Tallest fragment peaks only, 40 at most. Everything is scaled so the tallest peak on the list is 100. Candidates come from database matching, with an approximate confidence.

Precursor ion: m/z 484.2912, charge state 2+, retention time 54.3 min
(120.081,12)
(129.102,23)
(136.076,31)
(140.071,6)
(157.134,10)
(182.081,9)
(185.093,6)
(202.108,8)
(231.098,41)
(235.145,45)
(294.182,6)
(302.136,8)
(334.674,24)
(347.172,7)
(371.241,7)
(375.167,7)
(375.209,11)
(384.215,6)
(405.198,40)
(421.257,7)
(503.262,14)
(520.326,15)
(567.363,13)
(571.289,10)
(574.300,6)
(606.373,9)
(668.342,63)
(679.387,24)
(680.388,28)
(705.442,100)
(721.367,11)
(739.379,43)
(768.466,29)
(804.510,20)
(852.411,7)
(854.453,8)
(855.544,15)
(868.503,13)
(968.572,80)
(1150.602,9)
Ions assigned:
* 421.257 = y3 +FRV
* 520.326 = y4 +V
* 705.442 = y6 +GK
* 804.510 = y7 +V
* 235.145 = a2
* 120.081 = F immonium
* 136.076 = Y immonium
Ranking:
1. YVGKVFRV	0.98
Modified residues: none; Elemental formula: C47H74N12O10; Monoisotopic mass: 966.5651 Da; Error: +2.8 ppm; Matched intensity: 28%; Bond coverage: 4 of 7; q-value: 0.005; Observed mass: 966.568 Da; Order not shown by the fragments: G3-K4, F6-V8
Likely interfering peptide: TEAPGGYKF (2+, m/z 485.24): b2 231.098, y2 294.182, b3 302.136, y5 571.289, y6 668.342, y7 739.379

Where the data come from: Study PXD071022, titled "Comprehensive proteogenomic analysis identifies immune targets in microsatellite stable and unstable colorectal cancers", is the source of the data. Sample origin: Homo sapiens. Measurement was carried out with no protease digestion. Recorded on Orbitrap Ascend.